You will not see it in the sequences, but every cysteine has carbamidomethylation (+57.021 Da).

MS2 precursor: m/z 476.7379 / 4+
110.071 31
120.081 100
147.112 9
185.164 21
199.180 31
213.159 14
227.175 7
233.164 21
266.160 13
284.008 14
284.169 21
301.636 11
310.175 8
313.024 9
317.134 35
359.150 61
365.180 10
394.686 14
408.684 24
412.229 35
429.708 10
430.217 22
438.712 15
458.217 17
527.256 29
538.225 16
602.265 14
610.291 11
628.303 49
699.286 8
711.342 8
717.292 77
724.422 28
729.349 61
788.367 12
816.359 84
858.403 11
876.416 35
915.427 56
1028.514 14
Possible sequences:
* [Acetyl]-HHLGDDVVLFTTDGAHK (very high)
Formula: C84H126N24O27
Monoisotopic mass: 1902.9224 Da
Precursor error: +0.0 ppm
Matched intensity: 86%
Protein: Beta-galactosidase (GLB1, P16278)
Organism: Homo sapiens
Annotation:
110.071  immonium H
120.081  immonium F
147.112  y1
185.164  int(VL-CO)
213.159  int(VL)
266.160  y2-H2O
284.169  y2
301.636  b5++
317.134  b2
359.150  b6++
365.180  y7++
408.684  b7++
412.229  y4
429.708  y8-H2O++
430.217  b3
438.712  y8++
458.217  b8++
527.256  y5
602.265  b5
610.291  y6-H2O
628.303  y6
699.286  b6-H2O
711.342  y7-H2O
717.292  b6
729.349  y7
788.367  a7
816.359  b7
858.403  y8-H2O
876.416  y8
915.427  b8
1028.514  b9

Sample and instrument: The sample originates from Homo sapiens. Enzyme used for proteolysis: trypsin. The experiment used HCD for fragmentation.